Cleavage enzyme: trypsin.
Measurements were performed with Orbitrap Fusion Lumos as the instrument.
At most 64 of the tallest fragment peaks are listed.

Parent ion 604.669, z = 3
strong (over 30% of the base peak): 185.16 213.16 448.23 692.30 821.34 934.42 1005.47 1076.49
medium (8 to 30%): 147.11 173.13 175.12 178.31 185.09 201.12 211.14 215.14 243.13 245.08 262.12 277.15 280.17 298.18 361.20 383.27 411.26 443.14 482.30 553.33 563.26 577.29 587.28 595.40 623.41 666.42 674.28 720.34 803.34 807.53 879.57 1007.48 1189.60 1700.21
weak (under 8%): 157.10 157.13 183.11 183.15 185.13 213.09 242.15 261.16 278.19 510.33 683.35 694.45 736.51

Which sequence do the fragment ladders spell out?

Given a precursor m/z of 604.669 and a charge of 3+, the neutral mass equals 1810.985 Da.

The y-ion series, read from the C-terminus, with a start of 19.018 (water plus a proton):
y1 175.12: +156.10 = R
y2 361.20: +186.08 = W
y3 448.23: +87.03 = S
y4 563.26: +115.03 = D
y5 692.30: +129.04 = E
y6 821.34: +129.04 = E
y7 934.42: +113.08 = L/I
y8 1005.47: +71.05 = A
y9 1076.49: +71.02 = A
Mass difference, last y ion to MH+: 735.50 = an unassigned stretch

b ions, from the N-terminus, starting at a proton (1.007):
b2 213.16: +212.15 = possibly L/I + V (order not shown)
b? 510.33: +297.17 = an unassigned stretch
b? 623.41: +113.08 = L/I
b? 736.51: +113.10 = L/I
b? 807.53: +71.02 = A

Reading, N- to C-terminus: (212.15 Da)(297.17 Da)LLAALEEDSWR (unresolved stretches are given as masses). Leu and Ile weigh the same, so both are written L.

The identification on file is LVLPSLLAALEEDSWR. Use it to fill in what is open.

LV weighs 212.152, for the gap of 212.15.
LPS weighs 297.169, for the gap of 297.17.
The peptide's calculated mass is 1810.983 Da.

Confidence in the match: firm, 99%
Ions assigned: 821.34: y6 | 692.30: y5 | 185.16: a2 | 213.16: b2 | 934.42: y7 | 448.23: y3 | 1005.47: y8 | 1076.49: y9 | 563.26: y4 | 298.18: internal LPS | 623.41: b6 | 175.12: y1 | 280.17: internal LPS-H2O | 411.26: internal LPSL | 245.08: internal ED | 1189.60: y10 | 201.12: internal SL | 185.09: internal PS | 803.34: y6-H2O | 215.14: internal LE-CO | 553.33: internal PSLLAA | 361.20: y2 | 211.14: internal LP | 807.53: b8 | 674.28: y5-H2O | 243.13: internal LE | 173.13: internal SL-CO | 183.15: internal LP-CO | 510.33: b5 | 183.11: internal SL-H2O | 736.51: b7 | 185.13: internal LA | 157.13: internal LA-CO | 157.10: internal PS-CO